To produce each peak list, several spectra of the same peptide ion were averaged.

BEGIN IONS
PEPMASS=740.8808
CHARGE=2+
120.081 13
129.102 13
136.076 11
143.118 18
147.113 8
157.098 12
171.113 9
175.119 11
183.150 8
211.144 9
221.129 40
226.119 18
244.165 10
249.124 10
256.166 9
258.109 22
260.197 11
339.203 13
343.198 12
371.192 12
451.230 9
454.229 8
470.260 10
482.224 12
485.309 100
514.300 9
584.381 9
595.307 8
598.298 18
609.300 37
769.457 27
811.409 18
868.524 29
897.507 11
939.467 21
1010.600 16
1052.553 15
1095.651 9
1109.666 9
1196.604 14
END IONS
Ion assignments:
ion	m/z
y1	175.119
y3	451.230
y4	598.298
y6	811.409
y7	939.467
y8	1052.553
y10	1196.604
b2	171.113
a2	143.118
imm. F	120.081
ID: GLNGSLQNVFFER 0.99
Modified residues: none; Molecular formula: C66H101N19O20; Theoretical neutral mass: 1479.7470 Da; Intensity explained: 22%; Backbone bonds with an ion: 8 of 12; Residues the ladder does not order: G1-L2, G4-S5, N8-V9, F11-E12

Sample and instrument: Sample species: Escherichia coli. Peptides were fragmented with HCD.